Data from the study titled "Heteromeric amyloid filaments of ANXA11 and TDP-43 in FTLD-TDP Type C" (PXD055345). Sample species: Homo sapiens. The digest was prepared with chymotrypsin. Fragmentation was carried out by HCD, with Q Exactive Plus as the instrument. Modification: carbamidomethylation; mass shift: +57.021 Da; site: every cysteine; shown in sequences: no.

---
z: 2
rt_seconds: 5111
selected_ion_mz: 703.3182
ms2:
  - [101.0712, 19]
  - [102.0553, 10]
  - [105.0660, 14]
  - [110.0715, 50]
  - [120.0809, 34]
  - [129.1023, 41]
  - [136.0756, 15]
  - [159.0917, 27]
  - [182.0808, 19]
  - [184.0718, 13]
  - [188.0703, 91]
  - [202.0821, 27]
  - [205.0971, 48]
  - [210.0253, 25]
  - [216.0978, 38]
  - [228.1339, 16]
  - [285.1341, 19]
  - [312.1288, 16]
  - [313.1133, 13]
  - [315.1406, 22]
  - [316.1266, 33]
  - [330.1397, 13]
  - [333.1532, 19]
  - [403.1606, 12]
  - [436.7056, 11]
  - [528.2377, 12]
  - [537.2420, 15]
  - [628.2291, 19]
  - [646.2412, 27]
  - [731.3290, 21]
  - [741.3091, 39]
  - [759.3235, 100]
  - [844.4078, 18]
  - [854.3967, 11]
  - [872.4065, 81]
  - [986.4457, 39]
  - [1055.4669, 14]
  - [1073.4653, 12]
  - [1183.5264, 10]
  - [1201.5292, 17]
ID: HFCGGSLINSQW (high)
Modified residues: only the fixed ones | Theoretical neutral mass: 1404.6245 Da | Error: -1.9 ppm | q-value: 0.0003 | Observed mass: 1404.622 Da | Residues the ladder does not order: H1-F2, C3-S6
Fragment ions: 759.3235: b7, 872.4065: b8, 110.0715: imm(H), 205.0971: y1, 741.3091: b7-H2O, 986.4457: b9, 216.0978: internal SQ, 120.0809: imm(F), 316.1266: y2-NH3, 646.2412: b6, 159.0917: imm(W), 202.0821: internal NS, 731.3290: a7, 101.0712: imm(Q), 285.1341: b2, 333.1532: y2, 628.2291: b6-H2O, 844.4078: a8, 1201.5292: b11, 228.1339: internal IN, 312.1288: internal NSQ-H2O, 537.2420: b10^2, 1055.4669: b10-H2O, 330.1397: internal NSQ, 184.0718: internal NS-H2O, 1073.4653: b10, 528.2377: b10-H2O^2, 403.1606: y3-NH3, 854.3967: b8-H2O, 436.7056: b8^2, 1183.5264: b11-H2O